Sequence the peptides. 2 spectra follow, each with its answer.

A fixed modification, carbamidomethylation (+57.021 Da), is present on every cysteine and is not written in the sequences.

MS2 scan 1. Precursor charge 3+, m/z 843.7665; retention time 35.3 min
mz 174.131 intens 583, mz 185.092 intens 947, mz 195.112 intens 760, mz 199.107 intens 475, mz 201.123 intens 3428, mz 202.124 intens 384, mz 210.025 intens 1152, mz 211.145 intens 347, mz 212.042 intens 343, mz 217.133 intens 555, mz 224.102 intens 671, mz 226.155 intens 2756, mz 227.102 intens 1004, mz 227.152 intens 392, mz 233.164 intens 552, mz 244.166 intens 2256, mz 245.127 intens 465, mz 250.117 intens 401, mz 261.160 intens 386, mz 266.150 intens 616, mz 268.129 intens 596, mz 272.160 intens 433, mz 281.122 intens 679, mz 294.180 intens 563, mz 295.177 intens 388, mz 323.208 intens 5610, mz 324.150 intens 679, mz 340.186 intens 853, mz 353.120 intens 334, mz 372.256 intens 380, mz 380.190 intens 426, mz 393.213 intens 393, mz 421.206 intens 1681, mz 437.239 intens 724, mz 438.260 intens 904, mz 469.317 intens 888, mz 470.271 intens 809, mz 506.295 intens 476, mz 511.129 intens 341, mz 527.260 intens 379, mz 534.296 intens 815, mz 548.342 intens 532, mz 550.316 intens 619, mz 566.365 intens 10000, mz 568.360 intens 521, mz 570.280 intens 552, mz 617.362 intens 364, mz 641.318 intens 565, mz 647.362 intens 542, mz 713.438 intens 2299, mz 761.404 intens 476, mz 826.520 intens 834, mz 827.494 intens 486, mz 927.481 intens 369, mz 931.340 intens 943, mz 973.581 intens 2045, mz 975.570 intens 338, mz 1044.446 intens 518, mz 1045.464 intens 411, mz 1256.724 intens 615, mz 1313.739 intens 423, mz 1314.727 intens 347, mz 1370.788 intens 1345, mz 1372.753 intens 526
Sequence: CPSCPAPEFLGGPSVFLFPPKPK (90%)
PTMs: only the fixed ones
Mass error: +7.1 ppm
Source protein: IgG4 (IGHG4, A0A4E9FU10)
Precursor neutral mass: 2528.278 Da
Cleavage: one end was not made by the enzyme
Ion assignments: 244.166 = y2; 372.256 = y3; 469.317 = y4; 566.365 = y5; 713.438 = y6; 826.520 = y7; 973.581 = y8; 1256.724 = y11; 1313.739 = y12; 1370.788 = y13; 226.155 = y2-H2O; 266.150 = internal PAP; 323.208 = internal PPK

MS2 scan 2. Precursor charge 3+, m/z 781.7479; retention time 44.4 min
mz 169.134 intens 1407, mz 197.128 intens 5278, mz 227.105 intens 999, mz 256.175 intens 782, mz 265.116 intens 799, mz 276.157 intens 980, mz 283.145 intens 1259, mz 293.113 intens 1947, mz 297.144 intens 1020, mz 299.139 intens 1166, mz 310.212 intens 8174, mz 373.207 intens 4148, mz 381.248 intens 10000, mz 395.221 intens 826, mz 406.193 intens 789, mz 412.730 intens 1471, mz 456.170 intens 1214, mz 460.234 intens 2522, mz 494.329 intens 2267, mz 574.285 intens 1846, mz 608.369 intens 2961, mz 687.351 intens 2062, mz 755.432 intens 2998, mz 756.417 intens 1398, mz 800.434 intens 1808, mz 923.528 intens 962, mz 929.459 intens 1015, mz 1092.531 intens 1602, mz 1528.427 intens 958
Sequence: (+26)-LGLALNFSVFYYEILNSPEK (90%)
PTMs: an acetaldehyde adduct on the N-terminus
Mass error: +0.9 ppm
Precursor neutral mass: 2342.222 Da
Ion assignments: 276.157 = y2; 373.207 = y3; 460.234 = y4; 574.285 = y5; 197.128 = b2; 310.212 = b3; 381.248 = b4; 494.329 = b5; 608.369 = b6; 755.432 = b7; 923.528 = b9-H2O; 169.134 = a2; 265.116 = internal YE-CO; 293.113 = internal YE; 406.193 = internal YEI

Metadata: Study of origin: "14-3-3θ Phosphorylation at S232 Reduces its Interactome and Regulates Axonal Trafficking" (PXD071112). Sample organism: Mus musculus. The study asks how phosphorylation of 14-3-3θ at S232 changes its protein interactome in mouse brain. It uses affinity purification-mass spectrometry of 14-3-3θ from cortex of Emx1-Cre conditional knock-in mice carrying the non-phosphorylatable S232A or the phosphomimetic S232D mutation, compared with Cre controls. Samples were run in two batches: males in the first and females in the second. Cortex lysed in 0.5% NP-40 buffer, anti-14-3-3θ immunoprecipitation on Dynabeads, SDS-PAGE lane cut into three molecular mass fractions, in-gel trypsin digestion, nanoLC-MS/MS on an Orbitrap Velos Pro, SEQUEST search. The protease here was trypsin. Fragmentation was carried out by HCD, with LTQ Orbitrap Velos as the instrument.